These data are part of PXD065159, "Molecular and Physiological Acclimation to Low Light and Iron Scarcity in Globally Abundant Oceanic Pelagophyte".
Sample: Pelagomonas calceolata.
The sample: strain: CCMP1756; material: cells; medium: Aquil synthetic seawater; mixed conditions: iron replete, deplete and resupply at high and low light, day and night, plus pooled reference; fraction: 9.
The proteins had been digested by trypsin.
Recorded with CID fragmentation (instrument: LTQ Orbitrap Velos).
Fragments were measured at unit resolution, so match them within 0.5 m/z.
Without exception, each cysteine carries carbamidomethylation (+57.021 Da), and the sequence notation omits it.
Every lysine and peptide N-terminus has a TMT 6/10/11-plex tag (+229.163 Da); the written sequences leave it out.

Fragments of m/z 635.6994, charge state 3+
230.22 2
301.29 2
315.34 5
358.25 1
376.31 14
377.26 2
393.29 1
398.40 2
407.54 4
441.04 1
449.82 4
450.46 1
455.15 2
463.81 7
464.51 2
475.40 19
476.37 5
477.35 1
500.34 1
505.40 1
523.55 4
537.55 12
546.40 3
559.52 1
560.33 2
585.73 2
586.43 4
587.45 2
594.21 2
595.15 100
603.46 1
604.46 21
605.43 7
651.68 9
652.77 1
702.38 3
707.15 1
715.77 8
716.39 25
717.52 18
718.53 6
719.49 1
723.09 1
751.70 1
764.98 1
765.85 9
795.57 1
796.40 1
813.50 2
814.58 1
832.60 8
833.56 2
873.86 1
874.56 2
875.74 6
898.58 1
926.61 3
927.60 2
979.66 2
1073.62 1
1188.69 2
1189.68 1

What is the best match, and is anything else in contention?
RGGEPSLFDIEVK
Confidence: 99%

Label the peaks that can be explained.
  595.15 b9(2+)
  604.46 y3
  475.40 y2
  717.52 y4
  376.31 y1
  537.55 b8(2+)
  765.85 b12(2+)
  651.68 b10(2+)
  832.60 y5
  605.43 y3 iso1
  463.81 b7(2+)
  718.53 y4 iso1
  315.34 b4(2+)
  476.37 y2 iso1
  407.54 b6(2+)
  926.61 b7
  833.56 y5 iso1
  979.66 y6
  927.60 b7 iso1
  377.26 y1 iso1
  1188.69 b9
  813.50 b6
  1189.68 b9 iso1

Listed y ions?
y1, y2, y3, y4, y5 and y6.

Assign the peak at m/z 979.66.
m/z 979.66 = y6; the last 6 residues (FDIEVK), charge 1+.

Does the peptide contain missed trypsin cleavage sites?
n = 1; after R1.